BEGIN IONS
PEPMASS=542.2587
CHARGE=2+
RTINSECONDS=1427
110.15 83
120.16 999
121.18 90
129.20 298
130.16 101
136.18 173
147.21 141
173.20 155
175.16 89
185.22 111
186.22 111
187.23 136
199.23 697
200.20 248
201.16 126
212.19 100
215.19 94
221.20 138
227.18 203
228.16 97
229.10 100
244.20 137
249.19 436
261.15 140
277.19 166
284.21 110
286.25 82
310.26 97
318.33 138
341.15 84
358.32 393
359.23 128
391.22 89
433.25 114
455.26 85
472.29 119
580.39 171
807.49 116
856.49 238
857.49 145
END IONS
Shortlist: {"FENLFDGNK": 0.99}
Formula: C49H70N12O16 | Monoisotopic mass: 1082.5033 Da | Precursor error: -0.4 ppm | Share of listed intensity explained: 27% | Bond coverage: 7 of 8 | Source protein: Take-out-like carrier protein JHBP-1 (JHBP-1, A0A8U0WQG5) | Species: Apis mellifera
Peak annotations: 129.20: y1-H2O, 147.21: y1, 244.20: y2-NH3, 249.19: a2, 261.15: y2, 277.19: b2, 318.33: y3, 391.22: b3, 433.25: y4, 580.39: y5, 807.49: y7

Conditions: Sample species: Apis mellifera. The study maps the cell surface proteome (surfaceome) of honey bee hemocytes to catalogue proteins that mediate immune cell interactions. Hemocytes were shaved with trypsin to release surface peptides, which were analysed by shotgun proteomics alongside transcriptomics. The sample: material: hemocytes; extract: cell-surface tryptic shaving peptides. Protease: trypsin. Mass spectrometer Orbitrap Exploris 240, fragmentation HCD. Fragments were measured at unit resolution, so match them within 0.5 m/z.